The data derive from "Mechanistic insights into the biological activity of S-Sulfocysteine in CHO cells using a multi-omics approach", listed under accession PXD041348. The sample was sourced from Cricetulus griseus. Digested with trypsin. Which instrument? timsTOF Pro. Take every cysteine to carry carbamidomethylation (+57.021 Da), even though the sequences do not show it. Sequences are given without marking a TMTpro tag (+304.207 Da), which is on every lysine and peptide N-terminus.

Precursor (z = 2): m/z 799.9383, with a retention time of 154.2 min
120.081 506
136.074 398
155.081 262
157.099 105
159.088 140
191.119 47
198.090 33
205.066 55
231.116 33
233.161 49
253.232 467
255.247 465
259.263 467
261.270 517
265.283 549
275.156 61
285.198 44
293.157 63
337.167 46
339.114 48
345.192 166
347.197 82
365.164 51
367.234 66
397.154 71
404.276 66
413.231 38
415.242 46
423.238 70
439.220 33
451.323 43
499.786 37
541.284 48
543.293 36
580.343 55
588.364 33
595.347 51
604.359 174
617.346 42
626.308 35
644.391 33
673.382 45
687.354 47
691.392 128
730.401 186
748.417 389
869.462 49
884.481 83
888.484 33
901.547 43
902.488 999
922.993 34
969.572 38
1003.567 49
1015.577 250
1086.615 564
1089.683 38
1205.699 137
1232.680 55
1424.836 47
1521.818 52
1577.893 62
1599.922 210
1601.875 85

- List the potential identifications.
  VAESGPGLAFIAY
Estimated probability: 99%

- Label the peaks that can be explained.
  902.488 (b7); 1086.615 (b9); 120.081 (immonium F); 136.074 (immonium Y); 748.417 (b5); 155.081 (internal GP); 1015.577 (b8); 730.401 (b5-H2O); 604.359 (b3); 691.392 (b4); 884.481 (b7-H2O); 404.276 (b1); 673.382 (b4-H2O)